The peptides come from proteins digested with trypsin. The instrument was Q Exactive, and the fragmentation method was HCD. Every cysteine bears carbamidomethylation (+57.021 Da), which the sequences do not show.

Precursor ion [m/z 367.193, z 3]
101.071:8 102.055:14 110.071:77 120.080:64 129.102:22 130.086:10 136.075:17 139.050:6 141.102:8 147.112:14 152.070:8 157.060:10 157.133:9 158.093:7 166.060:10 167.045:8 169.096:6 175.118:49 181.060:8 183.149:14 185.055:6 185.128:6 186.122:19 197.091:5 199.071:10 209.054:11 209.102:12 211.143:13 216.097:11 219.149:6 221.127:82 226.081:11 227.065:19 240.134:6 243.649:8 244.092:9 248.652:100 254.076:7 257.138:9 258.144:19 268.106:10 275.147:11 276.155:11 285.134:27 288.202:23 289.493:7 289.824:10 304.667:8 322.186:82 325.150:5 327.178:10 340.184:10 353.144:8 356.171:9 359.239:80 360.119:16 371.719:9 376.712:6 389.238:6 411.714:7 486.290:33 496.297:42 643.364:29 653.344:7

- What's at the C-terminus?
  R, arginine.

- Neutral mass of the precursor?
  Neutral mass: 1098.557 Da; formula: (m/z − 1.00728) × 3.

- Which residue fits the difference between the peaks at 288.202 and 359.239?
  They sit 71.037 apart, and that matches alanine (A) (residue mass 71.037).

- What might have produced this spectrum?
  NENVFHAIR, high

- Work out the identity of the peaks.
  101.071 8 unknown
102.055 14 immonium E
110.071 77 immonium H
120.080 64 immonium F
129.102 22 unknown
130.086 10 unknown
136.075 17 unknown
139.050 6 unknown
141.102 8 unknown
147.112 14 unknown
152.070 8 unknown
157.060 10 unknown
157.133 9 internal-AI-CO
158.093 7 y(1)-NH3
166.060 10 unknown
167.045 8 unknown
169.096 6 unknown
175.118 49 y(1)
181.060 8 unknown
183.149 14 unknown
185.055 6 unknown
185.128 6 internal-AI
186.122 19 unknown
197.091 5 unknown
199.071 10 unknown
209.054 11 unknown
209.102 12 internal-HA
211.143 13 unknown
216.097 11 a(2)
219.149 6 unknown
221.127 82 unknown
226.081 11 b(2)-H2O
227.065 19 b(2)-NH3
240.134 6 unknown
243.649 8 unknown
244.092 9 b(2)
248.652 100 y(4)(2+)
254.076 7 unknown
257.138 9 internal-FH-CO
258.144 19 unknown
268.106 10 unknown
275.147 11 unknown
276.155 11 unknown
285.134 27 internal-FH
288.202 23 y(2)
289.493 7 unknown
289.824 10 unknown
304.667 8 unknown
322.186 82 y(5)(2+)
325.150 5 unknown
327.178 10 unknown
340.184 10 unknown
353.144 8 unknown
356.171 9 internal-FHA
359.239 80 y(3)
360.119 16 unknown
371.719 9 y(6)(2+)
376.712 6 unknown
389.238 6 unknown
411.714 7 unknown
486.290 33 unknown
496.297 42 y(4)
643.364 29 y(5)
653.344 7 unknown

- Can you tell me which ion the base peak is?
  The annotation at m/z 248.652 is y(4)(2+), which stands for the last 4 residues (HAIR), charge 2+.

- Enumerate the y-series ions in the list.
  y1, y2, y3, y4, y5 and y6.